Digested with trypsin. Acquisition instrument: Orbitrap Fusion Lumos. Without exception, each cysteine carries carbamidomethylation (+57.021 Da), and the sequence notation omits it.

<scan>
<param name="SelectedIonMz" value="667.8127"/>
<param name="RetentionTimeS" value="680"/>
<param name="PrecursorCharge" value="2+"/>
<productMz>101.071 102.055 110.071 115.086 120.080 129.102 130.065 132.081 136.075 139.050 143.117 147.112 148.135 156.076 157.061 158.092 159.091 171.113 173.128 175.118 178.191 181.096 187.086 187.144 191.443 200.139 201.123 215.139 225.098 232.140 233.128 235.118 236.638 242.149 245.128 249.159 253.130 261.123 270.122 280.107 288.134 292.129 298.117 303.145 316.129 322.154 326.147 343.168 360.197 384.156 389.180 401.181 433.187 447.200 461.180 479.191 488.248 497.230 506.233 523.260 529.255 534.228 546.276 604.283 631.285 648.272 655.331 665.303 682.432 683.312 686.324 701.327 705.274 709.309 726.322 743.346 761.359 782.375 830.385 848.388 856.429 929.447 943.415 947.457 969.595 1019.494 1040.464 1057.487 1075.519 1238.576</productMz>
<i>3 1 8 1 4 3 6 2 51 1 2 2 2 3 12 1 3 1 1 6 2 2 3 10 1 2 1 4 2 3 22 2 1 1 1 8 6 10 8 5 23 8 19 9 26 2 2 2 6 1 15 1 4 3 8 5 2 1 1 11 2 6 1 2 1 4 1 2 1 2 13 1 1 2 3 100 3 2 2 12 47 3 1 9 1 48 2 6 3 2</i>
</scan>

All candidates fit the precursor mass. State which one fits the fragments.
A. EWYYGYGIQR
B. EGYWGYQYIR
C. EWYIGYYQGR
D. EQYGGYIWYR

(C)

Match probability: 99%
Peak assignments: 101.071: Imm-Q | 102.055: a(1) | 136.075: Imm-Y | 143.117: int(IG-28) | 158.092: y(1)-17 | 159.091: Imm-W | 171.113: int(IG) | 175.118: y(1) | 232.140: y(2) | 288.134: a(2) | 292.129: int(YQ) | 298.117: b(2)-18 | 316.129: b(2) | 343.168: y(3)-17 | 360.197: y(3) | 384.156: int(GYY) | 461.180: b(3)-18 | 479.191: b(3) | 506.233: y(4)-17 | 523.260: y(4) | 631.285: b(5)-18 | 686.324: y(5) | 726.322: y(6)-17 | 743.346: y(6) | 856.429: y(7) | 1019.494: y(8)